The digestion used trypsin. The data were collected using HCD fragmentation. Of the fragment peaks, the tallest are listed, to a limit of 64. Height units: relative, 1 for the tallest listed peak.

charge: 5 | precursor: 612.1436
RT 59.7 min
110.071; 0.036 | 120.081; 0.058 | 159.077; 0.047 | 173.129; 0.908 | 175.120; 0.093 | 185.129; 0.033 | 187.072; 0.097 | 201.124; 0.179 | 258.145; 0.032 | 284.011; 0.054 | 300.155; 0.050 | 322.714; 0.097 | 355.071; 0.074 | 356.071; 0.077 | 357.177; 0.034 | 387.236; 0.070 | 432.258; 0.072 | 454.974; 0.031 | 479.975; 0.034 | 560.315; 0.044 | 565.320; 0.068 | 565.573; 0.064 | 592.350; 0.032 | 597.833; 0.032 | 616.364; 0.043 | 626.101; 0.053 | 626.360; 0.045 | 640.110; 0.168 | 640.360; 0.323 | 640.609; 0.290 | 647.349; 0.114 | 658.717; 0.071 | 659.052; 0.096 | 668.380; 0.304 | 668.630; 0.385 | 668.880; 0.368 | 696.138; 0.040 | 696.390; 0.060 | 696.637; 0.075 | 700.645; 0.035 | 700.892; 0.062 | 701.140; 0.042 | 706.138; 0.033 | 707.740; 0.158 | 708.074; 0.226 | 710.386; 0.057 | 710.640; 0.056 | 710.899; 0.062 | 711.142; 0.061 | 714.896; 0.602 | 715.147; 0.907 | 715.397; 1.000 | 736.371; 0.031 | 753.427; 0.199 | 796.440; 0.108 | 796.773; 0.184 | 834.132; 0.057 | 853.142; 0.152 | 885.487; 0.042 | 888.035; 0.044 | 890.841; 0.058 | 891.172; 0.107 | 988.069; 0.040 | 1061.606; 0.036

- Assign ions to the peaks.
  Imm-H 110.071 | Imm-F 120.081 | a(2) 173.129 | y(1) 175.120 | b(2) 201.124 | b(3) 258.145 | int(LGE) 300.155 | y(5)++ 322.714 | int(GELG) 357.177 | y(6)++ 387.236 | y(14)+++ 592.350 | y(16)+++ 658.717 | y(16)+++ M+1 659.052 | y(17)+++ 707.740 | y(17)+++ M+1 708.074 | y(18)+++ 753.427 | y(20)+++ 834.132 | y(21)+++ 853.142 | y(7)-NH3 885.487 | y(22)+++ 890.841 | y(22)+++ M+1 891.172

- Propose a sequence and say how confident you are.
  SLGELGLEHFQAPLVRFFLEETLVRR (prob. 99%)